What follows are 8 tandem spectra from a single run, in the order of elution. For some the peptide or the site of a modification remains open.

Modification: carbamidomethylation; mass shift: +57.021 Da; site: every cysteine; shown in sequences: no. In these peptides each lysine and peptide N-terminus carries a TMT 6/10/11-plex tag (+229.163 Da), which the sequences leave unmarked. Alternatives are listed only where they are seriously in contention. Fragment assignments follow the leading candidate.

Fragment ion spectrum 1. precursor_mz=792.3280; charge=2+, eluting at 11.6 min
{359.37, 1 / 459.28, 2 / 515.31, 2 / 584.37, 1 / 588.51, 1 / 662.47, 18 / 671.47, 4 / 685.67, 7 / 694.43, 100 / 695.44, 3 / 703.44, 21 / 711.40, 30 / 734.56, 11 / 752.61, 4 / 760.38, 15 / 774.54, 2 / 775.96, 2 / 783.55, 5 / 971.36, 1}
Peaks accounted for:
m/z 359.37: b1
m/z 459.28: y4
m/z 515.31: b2
m/z 584.37: b3-H3PO4
m/z 783.55: p-H2O^2+
m/z 971.36: y8-H3PO4
Top candidate: ERS(+79.97)M(+15.99)S(+79.97)ENAVR (fairly high)
PTMs: phosphorylation on S3, oxidation on M4 and phosphorylation on S5
Intensity explained: 5%
Order not shown by the fragments: S3-E6, N7-R10

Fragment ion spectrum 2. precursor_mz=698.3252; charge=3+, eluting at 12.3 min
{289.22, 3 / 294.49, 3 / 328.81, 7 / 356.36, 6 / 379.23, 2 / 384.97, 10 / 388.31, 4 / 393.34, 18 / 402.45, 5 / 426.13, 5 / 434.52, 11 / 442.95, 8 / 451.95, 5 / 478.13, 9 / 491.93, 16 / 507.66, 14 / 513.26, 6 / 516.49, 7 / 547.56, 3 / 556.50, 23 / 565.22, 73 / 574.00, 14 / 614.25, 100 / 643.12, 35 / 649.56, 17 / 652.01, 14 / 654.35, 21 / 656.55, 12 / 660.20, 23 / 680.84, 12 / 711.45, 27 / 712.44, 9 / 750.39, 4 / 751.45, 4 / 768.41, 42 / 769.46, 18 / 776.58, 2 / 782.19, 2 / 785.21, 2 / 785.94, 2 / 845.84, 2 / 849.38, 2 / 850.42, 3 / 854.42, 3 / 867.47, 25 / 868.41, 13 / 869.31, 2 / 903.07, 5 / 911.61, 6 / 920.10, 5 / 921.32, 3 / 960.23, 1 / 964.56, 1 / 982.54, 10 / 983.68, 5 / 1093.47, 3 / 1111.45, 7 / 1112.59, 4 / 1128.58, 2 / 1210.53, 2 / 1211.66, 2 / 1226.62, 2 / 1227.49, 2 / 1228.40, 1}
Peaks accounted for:
m/z 289.22: y2
m/z 328.81: b4-H3PO4^2+
m/z 356.36: y6^2+
m/z 384.97: y7^2+
m/z 393.34: b5-H3PO4^2+
m/z 434.52: y8^2+
m/z 442.95: b6-H3PO4^2+
m/z 491.93: y9^2+ or b6^2+
m/z 507.66: b7-H3PO4^2+
m/z 513.26: y4
m/z 556.50: y10^2+ or b7^2+
m/z 565.22: b8-H3PO4^2+
m/z 614.25: y5 or b8^2+
m/z 643.12: b10-H3PO4^2+
m/z 654.35: b9-H2O^2+
m/z 656.55: b4-H3PO4
m/z 711.45: y6
m/z 712.44: y6 isotope
m/z 750.39: y7-H2O
m/z 751.45: y7-NH3
m/z 768.41: y7
m/z 769.46: y7 isotope
m/z 850.42: y8-NH3
m/z 867.47: y8
m/z 868.41: y8 isotope
m/z 903.07: b14^2+
m/z 982.54: y9 or b6
m/z 1128.58: b8-H3PO4
m/z 1210.53: y11
m/z 1226.62: b8
m/z 1227.49: b8 isotope
Top candidate: RSNS(+79.97)EVEDVGPTSHNR (medium) / RS(+79.97)NSEVEDVGPTSHNR (very low)
The doubt is over which residue is modified.

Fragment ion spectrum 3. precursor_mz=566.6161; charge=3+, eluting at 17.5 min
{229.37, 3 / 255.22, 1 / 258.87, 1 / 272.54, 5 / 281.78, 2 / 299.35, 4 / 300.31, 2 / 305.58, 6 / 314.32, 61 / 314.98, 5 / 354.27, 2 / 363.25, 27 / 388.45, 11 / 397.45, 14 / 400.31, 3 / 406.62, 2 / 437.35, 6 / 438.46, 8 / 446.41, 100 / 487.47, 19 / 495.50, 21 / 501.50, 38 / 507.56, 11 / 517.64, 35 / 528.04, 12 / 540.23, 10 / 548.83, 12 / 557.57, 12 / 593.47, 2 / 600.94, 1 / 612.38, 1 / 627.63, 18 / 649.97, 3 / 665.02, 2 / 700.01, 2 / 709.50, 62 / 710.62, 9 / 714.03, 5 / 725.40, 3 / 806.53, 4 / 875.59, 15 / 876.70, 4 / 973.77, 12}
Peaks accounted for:
m/z 229.37: b2^2+
m/z 272.54: y2
m/z 314.32: b4-H3PO4^2+
m/z 400.31: y3
m/z 438.46: y8-H3PO4^2+
m/z 446.41: b6-H3PO4^2+
m/z 487.47: y8^2+
m/z 495.50: b6^2+ or y4-H2O
m/z 593.47: b8^2+
m/z 627.63: b4-H3PO4
m/z 649.97: b9^2+
m/z 665.02: b10-H3PO4^2+
m/z 709.50: y6
m/z 710.62: y6 isotope
m/z 725.40: b4
m/z 875.59: y8-H3PO4
m/z 973.77: y8
Top candidate: ARS(+79.97)TPS(+79.97)PVLQPR (low) / ARST(+79.97)PS(+79.97)PVLQPR (low)
The doubt is over which residue is modified.

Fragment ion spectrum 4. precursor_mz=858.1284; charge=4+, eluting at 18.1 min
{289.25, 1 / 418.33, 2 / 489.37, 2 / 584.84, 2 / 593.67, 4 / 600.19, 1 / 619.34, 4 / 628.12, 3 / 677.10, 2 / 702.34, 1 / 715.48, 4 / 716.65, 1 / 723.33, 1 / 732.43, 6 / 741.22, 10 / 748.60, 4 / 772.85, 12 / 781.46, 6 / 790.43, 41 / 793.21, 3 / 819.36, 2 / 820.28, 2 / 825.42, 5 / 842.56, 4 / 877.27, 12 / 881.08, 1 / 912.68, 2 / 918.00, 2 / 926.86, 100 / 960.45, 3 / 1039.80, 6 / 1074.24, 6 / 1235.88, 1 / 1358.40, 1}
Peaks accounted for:
m/z 418.33: y3
m/z 489.37: y4
m/z 593.67: y11^2+
m/z 628.12: y12-H3PO4^2+
m/z 715.48: y6
m/z 716.65: y6 isotope
m/z 741.22: y14-H3PO4^2+ or y13^2+
m/z 842.56: y8-NH3
m/z 877.27: b14^2+
m/z 926.86: b15^2+
m/z 960.45: y9
m/z 1039.80: b17^2+
m/z 1074.24: b18-H3PO4^2+
Top candidate: SSEEVDGQHPAQEEVPES(+79.97)PQTSGPEAENR (fairly high)
PTMs: phosphorylation on S18
Intensity explained: 61%
Order not shown by the fragments: S1-E14, P16-E17, P19-Q20, T21-G23, P24-E25, E27-R29

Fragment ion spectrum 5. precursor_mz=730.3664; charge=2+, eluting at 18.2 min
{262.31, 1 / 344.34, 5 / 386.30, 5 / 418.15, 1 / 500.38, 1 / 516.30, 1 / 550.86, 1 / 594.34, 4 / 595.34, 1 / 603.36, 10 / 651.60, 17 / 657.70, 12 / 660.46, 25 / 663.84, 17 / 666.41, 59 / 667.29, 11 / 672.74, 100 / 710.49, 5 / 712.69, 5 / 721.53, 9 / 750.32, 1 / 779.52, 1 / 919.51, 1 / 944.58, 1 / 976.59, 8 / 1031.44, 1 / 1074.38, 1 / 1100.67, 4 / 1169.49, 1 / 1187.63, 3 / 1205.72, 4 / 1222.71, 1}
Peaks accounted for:
m/z 386.30: b1
m/z 418.15: y4-H3PO4
m/z 500.38: b3
m/z 516.30: y4
m/z 594.34: b10-H3PO4^2+
m/z 710.49: b5
m/z 721.53: p-H2O^2+
m/z 779.52: b6-H2O
m/z 919.51: y9-H3PO4
m/z 944.58: b7
m/z 976.59: y10-H3PO4
m/z 1100.67: b9-H3PO4
m/z 1187.63: b10-H3PO4
Top candidate: RGGPISFSS(+79.97)SR (medium) / RGGPISFS(+79.97)SSR (very low) / RGGPISFSSS(+79.97)R (very low)
The doubt is over which residue is modified.

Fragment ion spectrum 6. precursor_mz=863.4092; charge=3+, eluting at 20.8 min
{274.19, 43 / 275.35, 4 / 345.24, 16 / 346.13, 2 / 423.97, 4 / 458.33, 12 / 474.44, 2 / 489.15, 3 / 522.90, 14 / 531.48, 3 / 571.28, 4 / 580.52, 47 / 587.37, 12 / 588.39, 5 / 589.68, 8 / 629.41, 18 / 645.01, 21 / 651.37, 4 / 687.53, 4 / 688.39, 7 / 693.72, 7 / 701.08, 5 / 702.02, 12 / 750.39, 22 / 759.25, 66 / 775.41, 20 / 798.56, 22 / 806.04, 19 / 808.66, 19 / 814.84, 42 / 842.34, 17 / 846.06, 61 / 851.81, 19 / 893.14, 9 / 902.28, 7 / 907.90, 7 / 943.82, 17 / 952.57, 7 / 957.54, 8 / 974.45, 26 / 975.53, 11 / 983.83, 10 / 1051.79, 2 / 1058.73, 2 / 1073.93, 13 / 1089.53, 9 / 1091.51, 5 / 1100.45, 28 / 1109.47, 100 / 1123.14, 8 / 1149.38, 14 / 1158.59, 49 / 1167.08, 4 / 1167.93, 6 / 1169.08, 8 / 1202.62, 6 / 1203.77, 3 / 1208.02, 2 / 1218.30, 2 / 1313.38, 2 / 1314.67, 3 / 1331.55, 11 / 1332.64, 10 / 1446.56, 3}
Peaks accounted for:
m/z 274.19: y2
m/z 345.24: b1
m/z 458.33: b5-H3PO4^2+
m/z 489.15: b3
m/z 522.90: b6-H3PO4^2+
m/z 580.52: b7-H3PO4^2+
m/z 587.37: y5
m/z 588.39: y5 isotope
m/z 629.41: b7^2+
m/z 645.01: b8-H3PO4^2+
m/z 688.39: y6
m/z 693.72: b8^2+
m/z 750.39: b9^2+
m/z 759.25: b10-H3PO4^2+
m/z 775.41: y7
m/z 902.28: b13-H3PO4^2+
m/z 907.90: b12^2+
m/z 952.57: b14-H3PO4^2+
m/z 957.54: y9-NH3
m/z 974.45: y9
m/z 975.53: y9 isotope
m/z 1051.79: b16-H3PO4^2+
m/z 1089.53: y10
m/z 1091.51: b16-H2O^2+
m/z 1100.45: b16^2+
m/z 1109.47: b17-H3PO4^2+
m/z 1202.62: y11
m/z 1203.77: y11 isotope
m/z 1208.02: b18^2+
m/z 1314.67: y12-NH3
m/z 1331.55: y12
m/z 1332.64: y12 isotope
m/z 1446.56: y13
Top candidate: DGSKS(+79.97)EDELDQASTPTDVR (fairly high) / DGS(+79.97)KSEDELDQASTPTDVR (very low)
The doubt is over which residue is modified.
PTMs: phosphorylation on S5
Intensity explained: 58%
Order not shown by the fragments: G2-S3, K4-E6, Q11-A12, P15-T16

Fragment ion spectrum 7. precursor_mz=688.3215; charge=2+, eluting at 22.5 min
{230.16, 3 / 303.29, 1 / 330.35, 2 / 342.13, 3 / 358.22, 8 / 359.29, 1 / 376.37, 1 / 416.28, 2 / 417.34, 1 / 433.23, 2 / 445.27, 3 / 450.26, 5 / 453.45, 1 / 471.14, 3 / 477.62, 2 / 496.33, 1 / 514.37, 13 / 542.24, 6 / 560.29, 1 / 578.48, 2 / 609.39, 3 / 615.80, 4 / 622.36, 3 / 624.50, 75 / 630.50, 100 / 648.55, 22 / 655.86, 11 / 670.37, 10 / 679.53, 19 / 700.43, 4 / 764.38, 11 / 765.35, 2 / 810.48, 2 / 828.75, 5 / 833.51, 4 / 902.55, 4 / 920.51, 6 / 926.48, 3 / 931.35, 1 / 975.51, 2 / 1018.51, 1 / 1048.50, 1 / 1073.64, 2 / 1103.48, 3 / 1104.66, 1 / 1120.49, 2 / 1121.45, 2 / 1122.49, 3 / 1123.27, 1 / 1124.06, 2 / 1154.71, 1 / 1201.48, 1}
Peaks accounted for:
m/z 330.35: a1
m/z 358.22: b1
m/z 359.29: b1 isotope
m/z 433.23: y3-NH3
m/z 445.27: b2
m/z 450.26: y3
m/z 514.37: b3-H3PO4
m/z 679.53: p-H2O^2+
m/z 700.43: b4-H3PO4
m/z 764.38: y5
m/z 765.35: y5 isotope
m/z 833.51: y6-H3PO4
m/z 920.51: y7-H3PO4
m/z 926.48: b5
m/z 975.51: b6-H3PO4
m/z 1103.48: b7-H3PO4
m/z 1104.66: b7-H3PO4 isotope
Top candidate: QSS(+79.97)WQFQR (high)
PTMs: phosphorylation on S3
Intensity explained: 24%
Order not shown by the fragments: W4-Q5, F6-R8

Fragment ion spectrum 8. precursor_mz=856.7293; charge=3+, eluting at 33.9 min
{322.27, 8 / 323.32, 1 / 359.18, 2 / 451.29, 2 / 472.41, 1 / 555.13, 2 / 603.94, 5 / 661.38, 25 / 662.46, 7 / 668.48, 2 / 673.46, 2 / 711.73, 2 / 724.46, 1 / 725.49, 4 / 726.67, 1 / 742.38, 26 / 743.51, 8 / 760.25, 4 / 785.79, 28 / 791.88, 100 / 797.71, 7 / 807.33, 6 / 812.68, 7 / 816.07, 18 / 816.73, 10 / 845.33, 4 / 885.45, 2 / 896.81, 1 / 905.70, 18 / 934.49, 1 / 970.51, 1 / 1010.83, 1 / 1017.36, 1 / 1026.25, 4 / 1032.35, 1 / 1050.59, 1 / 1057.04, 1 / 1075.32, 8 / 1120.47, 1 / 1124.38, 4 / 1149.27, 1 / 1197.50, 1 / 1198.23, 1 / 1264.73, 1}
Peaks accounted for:
m/z 322.27: y2
m/z 359.18: b1
m/z 451.29: y3
m/z 555.13: b8-H3PO4^2+
m/z 603.94: b8^2+
m/z 661.38: y5
m/z 662.46: y5 isotope
m/z 668.48: b9^2+
m/z 725.49: b10^2+
m/z 742.38: b5-H3PO4
m/z 743.51: b5-H3PO4 isotope
m/z 807.33: y13-H2O^2+
m/z 816.07: y14-H3PO4^2+
m/z 816.73: y13^2+
m/z 905.70: b14-H3PO4^2+
m/z 934.49: y8-H3PO4
m/z 1075.32: b17-H3PO4^2+
m/z 1124.38: b17^2+
Top candidate: ELSNS(+79.97)PLRENSFGS(+79.97)PLEFR (fairly high) / ELSNSPLRENS(+79.97)FGS(+79.97)PLEFR (very low) / ELS(+79.97)NSPLRENSFGS(+79.97)PLEFR (very low)
The doubt is over which residue is modified.
PTMs: phosphorylation on S5 and phosphorylation on S14
Intensity explained: 47%
Order not shown by the fragments: L2-P6, L7-R8, S11-S14, P15-L16, F18-R19

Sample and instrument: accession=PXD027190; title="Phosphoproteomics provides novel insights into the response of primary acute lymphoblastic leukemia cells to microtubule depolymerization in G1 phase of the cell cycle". Derived from Homo sapiens. The study asks which protein expression and phosphorylation changes follow microtubule depolymerization by vincristine in G1-phase primary acute lymphoblastic leukemia cells. Elutriated G1 cells were treated with vehicle or vincristine for 12 h, with or without palbociclib pretreatment to block death induction, in biological triplicate and measured by TMT-multiplexed phosphoproteomics and total proteomics. RIPA lysis, FASP trypsin/LysC digestion, TMT10-plex labelling, TiO2 and Fe-NTA phosphopeptide enrichment, basic pH RP fractionation into 18 super-fractions, nanoLC C18, Orbitrap Fusion Lumos SPS-MS3. Conditions of this sample: strain: ALL-5 primary acute lymphoblastic leukemia cells; material: cells (G1 phase, elutriated); health: acute lymphoblastic leukemia; medium: Iscove's Modified Dulbecco's Medium with supplements; extract: phosphopeptide enriched (TiO2 and Fe-NTA). The proteins underwent trypsin digestion. Instrument used: Orbitrap Fusion Lumos. Expect fragment mass errors of up to 0.5 m/z.